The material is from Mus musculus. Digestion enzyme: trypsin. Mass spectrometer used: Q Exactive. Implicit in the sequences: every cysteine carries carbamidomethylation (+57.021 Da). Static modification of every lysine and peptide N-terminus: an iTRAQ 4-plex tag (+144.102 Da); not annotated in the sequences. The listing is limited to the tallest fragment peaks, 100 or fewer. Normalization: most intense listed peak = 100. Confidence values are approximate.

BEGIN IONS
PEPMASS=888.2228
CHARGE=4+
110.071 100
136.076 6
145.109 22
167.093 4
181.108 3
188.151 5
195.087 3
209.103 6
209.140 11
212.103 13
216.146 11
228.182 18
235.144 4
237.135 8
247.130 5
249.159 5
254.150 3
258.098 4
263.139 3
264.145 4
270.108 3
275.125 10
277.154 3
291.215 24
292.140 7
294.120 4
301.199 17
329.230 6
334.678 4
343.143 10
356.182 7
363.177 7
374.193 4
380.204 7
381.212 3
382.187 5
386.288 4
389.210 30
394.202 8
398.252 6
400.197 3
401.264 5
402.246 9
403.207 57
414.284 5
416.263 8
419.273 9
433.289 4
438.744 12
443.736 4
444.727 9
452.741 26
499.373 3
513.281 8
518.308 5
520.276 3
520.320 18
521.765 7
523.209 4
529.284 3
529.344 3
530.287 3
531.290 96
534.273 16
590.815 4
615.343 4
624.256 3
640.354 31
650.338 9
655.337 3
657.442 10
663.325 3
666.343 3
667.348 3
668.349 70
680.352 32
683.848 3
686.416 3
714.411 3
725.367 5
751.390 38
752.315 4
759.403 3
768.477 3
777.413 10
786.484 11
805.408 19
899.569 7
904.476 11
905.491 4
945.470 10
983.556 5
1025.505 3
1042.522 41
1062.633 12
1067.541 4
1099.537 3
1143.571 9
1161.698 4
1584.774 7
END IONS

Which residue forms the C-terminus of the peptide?
Lysine [K].

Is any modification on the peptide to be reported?
Nope.

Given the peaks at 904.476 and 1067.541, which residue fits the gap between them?
The spacing comes out at 163.065. That corresponds to tyrosine (Y), residue mass 163.063.

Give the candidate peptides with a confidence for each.
1. ALSDHHVYLEGTLLKPNMVTPGHACTQK (very strong, 99%)

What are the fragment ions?
110.071 is immonium H | 136.076 is immonium Y | 145.109 is cleaved tag | 167.093 is int. GH-CO | 181.108 is int. HA-CO | 188.151 is a1 | 195.087 is int. GH | 209.103 is int. HA | 209.140 is int. HV-CO | 212.103 is int. PN | 216.146 is b1 | 235.144 is int. VY-CO | 237.135 is int. HV | 247.130 is int. HH-CO | 249.159 is int. YL-CO | 263.139 is int. VY | 275.125 is int. HH | 277.154 is int. YL | 291.215 is y1 | 292.140 is int. PGH | 329.230 is b2 | 334.678 is b5++ | 343.143 is int. PNM | 363.177 is int. PGHA | 374.193 is int. HHV | 386.288 is int. LK | 394.202 is b6-H2O++ | 398.252 is b3-H2O | 400.197 is int. HVY | 401.264 is y2-H2O | 402.246 is y2-NH3 | 403.207 is b6++ | 416.263 is b3 | 419.273 is y2 | 443.736 is b7-H2O++ | 444.727 is y6++ | 452.741 is b7++ | 499.373 is int. LLK | 513.281 is b4-H2O | 520.320 is y3 | 521.765 is y8++ | 523.209 is int. PGHAC | 531.290 is b4 | 534.273 is b8++ | 590.815 is b9++ | 615.343 is int. KPNM | 624.256 is int. PGHACT | 640.354 is a5 | 650.338 is b5-H2O | 655.337 is b10++ | 663.325 is y4-NH3 | 668.349 is b5 | 680.352 is y4 | 683.848 is b11++ | 725.367 is b12-H2O++ | 751.390 is y5 | 777.413 is a6 | 805.408 is b6 | 904.476 is b7 | 945.470 is y7 | 983.556 is b15++ | 1025.505 is y8-NH3 | 1042.522 is y8 | 1067.541 is b8 | 1143.571 is y9 | 1584.774 is y13

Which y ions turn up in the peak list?
y1, y2, y3, y4, y5, y6, y7, y8, y9 and y13.

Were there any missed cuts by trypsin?
Missed sites: 0.

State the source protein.
Fructose-bisphosphate aldolase A (Aldoa, P05064), residues 216 to 243 (not unique: other genes encoding it, 1).

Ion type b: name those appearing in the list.
b1, b2, b3, b4, b5, b6, b7, b8, b9, b10, b11 and b15.